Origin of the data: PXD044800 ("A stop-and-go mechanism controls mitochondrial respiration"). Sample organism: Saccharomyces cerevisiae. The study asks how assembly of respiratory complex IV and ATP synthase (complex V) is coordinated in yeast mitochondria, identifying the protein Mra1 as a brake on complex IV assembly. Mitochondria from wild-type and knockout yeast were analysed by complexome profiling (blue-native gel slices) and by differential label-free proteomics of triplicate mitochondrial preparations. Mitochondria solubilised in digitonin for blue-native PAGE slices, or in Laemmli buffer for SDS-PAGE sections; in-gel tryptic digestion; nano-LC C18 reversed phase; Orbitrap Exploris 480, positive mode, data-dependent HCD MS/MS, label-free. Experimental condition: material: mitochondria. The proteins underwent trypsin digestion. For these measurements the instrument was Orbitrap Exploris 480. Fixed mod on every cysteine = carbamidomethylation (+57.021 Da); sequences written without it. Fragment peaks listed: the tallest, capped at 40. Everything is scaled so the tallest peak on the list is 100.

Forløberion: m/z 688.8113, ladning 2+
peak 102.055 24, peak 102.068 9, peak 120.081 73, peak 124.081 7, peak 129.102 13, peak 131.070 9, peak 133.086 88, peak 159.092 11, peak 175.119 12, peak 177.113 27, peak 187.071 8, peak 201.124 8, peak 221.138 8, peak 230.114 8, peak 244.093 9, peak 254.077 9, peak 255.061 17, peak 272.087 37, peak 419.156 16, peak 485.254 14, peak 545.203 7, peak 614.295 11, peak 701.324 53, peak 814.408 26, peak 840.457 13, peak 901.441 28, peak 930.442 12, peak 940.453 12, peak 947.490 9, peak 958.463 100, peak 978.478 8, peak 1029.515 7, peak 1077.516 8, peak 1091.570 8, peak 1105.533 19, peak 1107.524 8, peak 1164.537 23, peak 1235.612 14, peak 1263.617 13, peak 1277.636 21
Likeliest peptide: [Formyl]-NEFGSLSEYFR (confidence 0.80)
Precursor neutral mass: 1375.608 Da
Peaks accounted for: 175.119: y1, 485.254: y3, 614.295: y4, 701.324: y5, 814.408: y6, 901.441: y7, 958.463: y8, 1105.533: y9, 272.087: b2, 419.156: b3, 940.453: y8-H2O, 254.077: b2-H2O, 255.061: b2-NH3, 545.203: b5-H2O, 244.093: a2, 201.124: internal SL, 102.055: immonium E, 120.081: immonium F